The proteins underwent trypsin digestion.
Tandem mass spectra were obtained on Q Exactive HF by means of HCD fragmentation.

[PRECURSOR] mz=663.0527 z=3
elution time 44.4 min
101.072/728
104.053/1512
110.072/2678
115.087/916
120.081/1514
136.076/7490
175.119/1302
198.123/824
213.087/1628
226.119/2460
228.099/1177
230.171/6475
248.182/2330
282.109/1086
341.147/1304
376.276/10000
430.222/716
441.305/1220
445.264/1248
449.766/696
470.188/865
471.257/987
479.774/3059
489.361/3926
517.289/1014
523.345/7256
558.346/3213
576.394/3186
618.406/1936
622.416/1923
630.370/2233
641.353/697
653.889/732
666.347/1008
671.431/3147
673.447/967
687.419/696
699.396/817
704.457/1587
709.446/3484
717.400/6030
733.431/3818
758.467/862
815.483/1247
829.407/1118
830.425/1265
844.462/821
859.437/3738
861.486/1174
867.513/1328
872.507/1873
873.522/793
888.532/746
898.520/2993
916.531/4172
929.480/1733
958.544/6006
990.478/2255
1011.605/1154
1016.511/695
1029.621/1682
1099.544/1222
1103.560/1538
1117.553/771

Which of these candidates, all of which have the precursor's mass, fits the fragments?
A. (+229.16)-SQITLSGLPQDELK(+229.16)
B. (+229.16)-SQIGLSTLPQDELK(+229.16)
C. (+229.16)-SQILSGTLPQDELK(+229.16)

Option: C; peptide: (+229.16)-SQILSGTLPQDELK(+229.16).

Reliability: 90%
Fragment matches: 376.28 [y1] | 489.36 [y2] | 618.41 [y3] | 733.43 [y4] | 861.49 [y5] | 958.54 [y6] | 479.77 [y6(2+)] | 445.26 [b2] | 558.35 [b3] | 671.43 [b4] | 758.47 [b5] | 815.48 [b6] | 916.53 [b7] | 1029.62 [b8] | 844.46 [y5-NH3] | 471.26 [y6-NH3(2+)] | 898.52 [b7-H2O] | 1011.61 [b8-H2O] | 888.53 [a7] | 341.15 [internal-PQD] | 470.19 [internal-PQDE] | 101.07 [immonium Q] | 230.17 [intact tag]
Probable co-eluting peptide: (+229.16)-ASELSPDSTYSVFK(+229.16) [z=3] - 523.35 [y2] | 622.42 [y3] | 630.37 [b4] | 709.45 [y4] | 717.40 [b5] | 872.51 [y5] | 929.48 [b7] | 1016.51 [b8] | 1117.55 [b9]